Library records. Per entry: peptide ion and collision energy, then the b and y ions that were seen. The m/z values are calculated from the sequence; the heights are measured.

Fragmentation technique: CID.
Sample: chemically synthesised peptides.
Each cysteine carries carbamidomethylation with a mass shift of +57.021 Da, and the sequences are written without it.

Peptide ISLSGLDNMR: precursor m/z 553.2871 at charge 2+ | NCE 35
992.483 | 22.0% (y9)
931.455 | 3.0% (b9)
905.451 | 49.0% (y8)
800.415 | 2.0% (b8)
792.367 | 100.0% (y7)
705.335 | 84.0% (y6)
686.372 | 7.0% (b7)
648.313 | 23.0% (y5)
571.345 | 6.0% (b6)
535.229 | 66.0% (y4)
496.745 | 11.0% (y9++)
458.261 | 7.0% (b5)
453.229 | 75.0% (y8++)
420.202 | 13.0% (y3)
401.239 | 16.0% (b4)
396.687 | 3.0% (y7++)
314.207 | 3.0% (b3)
306.159 | 6.0% (y2)
201.123 | 16.0% (b2)
175.119 | 3.0% (y1)

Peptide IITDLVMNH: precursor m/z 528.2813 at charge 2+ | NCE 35
942.471 | 2.0% (y8)
829.387 | 62.0% (y7)
786.443 | 2.0% (b7)
728.340 | 6.0% (y6)
655.403 | 6.0% (b6)
613.313 | 4.0% (y5)
556.334 | 5.0% (b5)
500.229 | 100.0% (y4)
471.739 | 3.0% (y8++)
443.250 | 4.0% (b4)
415.197 | 4.0% (y7++)
401.160 | 9.0% (y3)
328.223 | 3.0% (b3)
270.120 | 2.0% (y2)
227.175 | 13.0% (b2)

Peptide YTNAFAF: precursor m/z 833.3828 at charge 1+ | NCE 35
670.320 | 1.0% (y6)
668.304 | 100.0% (b6)
597.267 | 63.0% (b5)
569.272 | 22.0% (y5)
450.198 | 13.0% (b4)
384.192 | 2.0% (y3)
379.161 | 5.0% (b3)
265.118 | 1.0% (b2)

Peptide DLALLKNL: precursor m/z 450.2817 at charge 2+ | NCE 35
768.461 | 42.0% (b7)
671.445 | 88.0% (y6)
654.419 | 23.0% (b6)
600.408 | 64.0% (y5)
526.324 | 50.0% (b5)
487.324 | 100.0% (y4)
413.239 | 68.0% (b4)
392.768 | 6.0% (y7++)
384.734 | 17.0% (b7++)
374.240 | 42.0% (y3)
336.226 | 4.0% (y6++)
327.713 | 1.0% (b6++)
300.708 | 10.0% (y5++)
300.155 | 61.0% (b3)
246.145 | 23.0% (y2)
229.118 | 59.0% (b2)
132.102 | 4.0% (y1)

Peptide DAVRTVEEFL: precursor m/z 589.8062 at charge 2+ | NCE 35
1047.510 | 19.0% (b9)
992.541 | 2.0% (y8)
900.442 | 57.0% (b8)
893.473 | 5.0% (y7)
771.400 | 19.0% (b7)
737.372 | 3.0% (y6)
642.357 | 16.0% (b6)
636.324 | 1.0% (y5)
543.289 | 3.0% (b5)
537.255 | 14.0% (y4)
532.293 | 3.0% (y9++)
524.259 | 100.0% (b9++)
496.774 | 2.0% (y8++)
450.725 | 14.0% (b8++)
447.240 | 2.0% (y7++)
442.241 | 7.0% (b4)
408.213 | 6.0% (y3)
286.140 | 3.0% (b3)
279.170 | 19.0% (y2)
187.071 | 1.0% (b2)

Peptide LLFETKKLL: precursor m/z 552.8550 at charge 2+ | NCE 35
991.619 | 4.0% (y8)
973.608 | 4.0% (b8)
878.535 | 53.0% (y7)
860.524 | 26.0% (b7)
732.429 | 10.0% (b6)
731.466 | 18.0% (y6)
604.334 | 4.0% (b5)
602.424 | 20.0% (y5)
503.286 | 8.0% (b4)
501.376 | 8.0% (y4)
496.313 | 57.0% (y8++)
487.308 | 53.0% (b8++)
439.771 | 100.0% (y7++)
430.766 | 12.0% (b7++)
374.244 | 11.0% (b3)
373.281 | 10.0% (y3)
366.237 | 2.0% (y6++)
301.715 | 2.0% (y5++)
245.186 | 7.0% (y2)
227.175 | 22.0% (b2)

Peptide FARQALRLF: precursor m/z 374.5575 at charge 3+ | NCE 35
619.393 | 4.0% (y5)
574.310 | 3.0% (b5)
548.355 | 16.0% (y4)
503.272 | 3.0% (b4)
487.798 | 100.0% (y8++)
478.793 | 31.0% (b8++)
452.280 | 34.0% (y7++)
435.271 | 14.0% (y3)
422.251 | 8.0% (b7++)
344.200 | 2.0% (b6++)
310.200 | 3.0% (y5++)
287.658 | 4.0% (b5++)
279.170 | 5.0% (y2)
274.681 | 2.0% (y4++)
252.140 | 4.0% (b4++)
219.113 | 4.0% (b2)
166.086 | 3.0% (y1)

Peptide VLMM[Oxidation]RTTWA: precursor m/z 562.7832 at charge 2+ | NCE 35
1035.511 | 2.0% (b8)
1025.491 | 2.0% (y8)
912.407 | 50.0% (y7)
849.432 | 64.0% (b7)
781.366 | 15.0% (y6)
748.384 | 16.0% (b6)
647.337 | 7.0% (b5)
634.331 | 9.0% (y5)
518.259 | 100.0% (b8++)
513.249 | 20.0% (y8++)
491.236 | 11.0% (b4)
478.230 | 5.0% (y4)
456.707 | 60.0% (y7++)
425.220 | 6.0% (b7++)
391.187 | 2.0% (y6++)
377.182 | 6.0% (y3)
344.200 | 5.0% (b3)
324.172 | 3.0% (b5++)
276.134 | 30.0% (y2)
213.160 | 14.0% (b2)

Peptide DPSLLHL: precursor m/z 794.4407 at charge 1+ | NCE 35
679.414 | 100.0% (y6)
663.346 | 27.0% (b6)
582.361 | 8.0% (y5)
526.287 | 8.0% (b5)
495.329 | 3.0% (y4)
413.203 | 2.0% (b4)
382.245 | 6.0% (y3)
269.161 | 10.0% (y2)

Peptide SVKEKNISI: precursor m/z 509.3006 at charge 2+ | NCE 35
886.499 | 5.0% (b8)
831.493 | 27.0% (y7)
799.467 | 28.0% (b7)
703.398 | 28.0% (y6)
686.383 | 5.0% (b6)
574.356 | 11.0% (y5)
572.340 | 7.0% (b5)
465.785 | 7.0% (y8++)
446.261 | 2.0% (y4)
444.245 | 40.0% (b4)
416.250 | 100.0% (y7++)
400.237 | 9.0% (b7++)
332.218 | 2.0% (y3)
315.203 | 4.0% (b3)
219.134 | 19.0% (y2)
187.108 | 9.0% (b2)